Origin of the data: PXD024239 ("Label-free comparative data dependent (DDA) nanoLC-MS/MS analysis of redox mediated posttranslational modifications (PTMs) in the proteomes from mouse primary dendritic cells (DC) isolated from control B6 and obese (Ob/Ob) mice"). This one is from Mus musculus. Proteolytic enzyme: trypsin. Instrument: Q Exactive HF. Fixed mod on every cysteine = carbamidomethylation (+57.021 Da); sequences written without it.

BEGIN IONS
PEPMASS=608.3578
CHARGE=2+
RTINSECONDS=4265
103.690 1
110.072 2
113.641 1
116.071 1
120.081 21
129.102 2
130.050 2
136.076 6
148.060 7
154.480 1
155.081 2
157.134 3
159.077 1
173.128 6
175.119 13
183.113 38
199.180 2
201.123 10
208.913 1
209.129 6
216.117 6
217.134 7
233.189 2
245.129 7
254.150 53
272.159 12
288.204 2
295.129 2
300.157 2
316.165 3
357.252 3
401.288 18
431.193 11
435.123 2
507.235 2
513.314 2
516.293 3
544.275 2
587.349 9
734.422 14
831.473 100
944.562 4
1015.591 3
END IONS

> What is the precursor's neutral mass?
1214.701 Da, from (m/z − 1.00728) × 2.

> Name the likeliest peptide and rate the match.
LSALPFADILR (confident, 99%)

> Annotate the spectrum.
y(1) 175.119
y(2) 288.204
y(3) 401.288
y(5) 587.349
y(6) 734.422
y(7) 831.473
y(8) 944.562
y(9) 1015.591
b(2) 201.123
b(3) 272.159
b(2)-H2O 183.113
b(3)-H2O 254.150
a(2) 173.128
int(SA) 159.077
int(PF-CO) 217.134
int(PF) 245.129
int(ADI) 300.157
int(PFA) 316.165
int(PFAD) 431.193
int(PFADI) 544.275
imm F 120.081

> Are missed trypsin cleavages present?
Zero missed sites.

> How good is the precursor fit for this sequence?
Referenced to the computed m/z of 608.3584, the error is -1.0 ppm.

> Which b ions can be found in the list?
b2 and b3.

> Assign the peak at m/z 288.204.
The ion at m/z 288.204 is y(2), corresponding to the last 2 residues (LR), charge 1+.